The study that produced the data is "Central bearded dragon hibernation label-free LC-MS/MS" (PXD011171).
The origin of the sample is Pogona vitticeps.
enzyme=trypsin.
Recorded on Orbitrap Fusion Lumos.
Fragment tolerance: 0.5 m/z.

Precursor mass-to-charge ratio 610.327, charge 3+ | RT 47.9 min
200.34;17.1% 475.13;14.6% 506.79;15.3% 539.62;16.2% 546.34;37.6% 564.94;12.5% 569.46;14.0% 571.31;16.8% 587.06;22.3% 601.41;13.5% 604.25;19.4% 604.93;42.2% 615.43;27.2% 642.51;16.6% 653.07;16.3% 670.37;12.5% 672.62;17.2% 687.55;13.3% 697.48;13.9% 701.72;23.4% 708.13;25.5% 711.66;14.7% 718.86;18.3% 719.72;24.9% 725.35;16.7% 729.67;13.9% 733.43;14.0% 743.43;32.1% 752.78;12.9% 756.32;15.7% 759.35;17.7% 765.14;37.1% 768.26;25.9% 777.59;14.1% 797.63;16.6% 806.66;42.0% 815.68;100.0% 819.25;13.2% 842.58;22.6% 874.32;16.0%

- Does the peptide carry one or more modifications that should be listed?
  Negative.

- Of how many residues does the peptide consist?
  It contains 17 residues.

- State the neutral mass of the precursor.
  Computed: 1827.959 Da. Method: (m/z − 1.00728) × 3.

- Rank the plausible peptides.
  AKTNADTDGLVKMLSHK (99%)

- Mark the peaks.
  615.43 y5+, 743.43 y6+, 842.58 y7+, 506.79 y9++, 672.62 y12++, 708.13 y13++, 765.14 y14++, 815.68 y15++, 587.06 y16+++, 200.34 b2+, 601.41 b6+, 874.32 b9+, 806.66 y15-H2O++

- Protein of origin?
  Dihydrolipoyl dehydrogenase (DLD, A0A6J0SFW3), residues 428 to 444.

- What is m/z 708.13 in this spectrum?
  What appears at m/z 708.13 is y13++, namely the last 13 residues (ADTDGLVKMLSHK), charge 2+.

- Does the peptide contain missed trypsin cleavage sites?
  Cleavage did not occur after K2 and K12; the total is 2.